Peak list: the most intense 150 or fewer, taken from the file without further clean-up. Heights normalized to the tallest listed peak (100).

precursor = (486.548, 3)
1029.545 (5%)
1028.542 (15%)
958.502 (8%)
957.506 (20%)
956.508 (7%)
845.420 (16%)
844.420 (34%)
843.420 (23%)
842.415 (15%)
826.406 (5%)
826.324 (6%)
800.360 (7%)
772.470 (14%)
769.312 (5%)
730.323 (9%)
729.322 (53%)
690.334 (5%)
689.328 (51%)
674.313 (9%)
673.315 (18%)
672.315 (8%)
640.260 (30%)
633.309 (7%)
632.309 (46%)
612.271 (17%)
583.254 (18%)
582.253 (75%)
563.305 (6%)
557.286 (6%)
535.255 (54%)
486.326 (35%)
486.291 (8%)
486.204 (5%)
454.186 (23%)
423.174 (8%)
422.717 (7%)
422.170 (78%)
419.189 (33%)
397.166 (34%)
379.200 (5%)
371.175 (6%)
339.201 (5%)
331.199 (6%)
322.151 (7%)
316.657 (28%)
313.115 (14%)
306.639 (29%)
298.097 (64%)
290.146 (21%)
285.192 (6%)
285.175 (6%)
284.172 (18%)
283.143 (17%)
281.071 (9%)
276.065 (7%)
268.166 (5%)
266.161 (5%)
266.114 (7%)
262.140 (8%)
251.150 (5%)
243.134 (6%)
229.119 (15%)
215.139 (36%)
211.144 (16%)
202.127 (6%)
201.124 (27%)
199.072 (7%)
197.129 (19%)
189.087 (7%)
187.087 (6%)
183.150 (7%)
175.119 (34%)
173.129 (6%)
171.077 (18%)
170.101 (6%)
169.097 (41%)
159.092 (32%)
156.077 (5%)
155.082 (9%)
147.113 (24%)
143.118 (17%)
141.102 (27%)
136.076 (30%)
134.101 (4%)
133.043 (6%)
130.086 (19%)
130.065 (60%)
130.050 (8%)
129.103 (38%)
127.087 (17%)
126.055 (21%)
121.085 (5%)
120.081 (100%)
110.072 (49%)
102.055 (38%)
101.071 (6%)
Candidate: C[+57.0215]HVGWEGPLC[+57.0215]DK
Match confidence: 99%
PTMs: carbamidomethylation on C1 and carbamidomethylation on C10; Molecular formula: C62H92N18O19S2; Intensity explained: 40%; Bond coverage: 10 of 11; Residues whose order the peaks leave open: C1-H2
Peak assignments:
y3: 422.170
b2: 298.097
y4: 535.255
p(2+): 729.322
y6: 689.328
Imm-H: 110.072
y5: 632.309
Imm-E: 102.055
y1-18: 129.103
b3: 397.166
Imm-W: 159.092
b5: 640.260
y5(2+): 316.657
y1: 147.113
b4: 454.186
y1-17: 130.086
a5: 612.271
y2: 262.140
y3 M+1: 423.174
y7-18: 800.360
y5 M+1: 633.309
int PLC[+57.0215]: 371.175
a1: 133.043
b7: 826.324
b6: 769.312
y6 M+1: 690.334
int PLC[+57.0215]D: 486.204
int GPL: 268.166

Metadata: The analysed material came from Mus musculus. Sample details: strain: NIH3T3; material: cell lysate; extract: biotinylated 20(S)-hydroxycholesterol probe pulldown. Digestion protease: trypsin. Frag. method: HCD.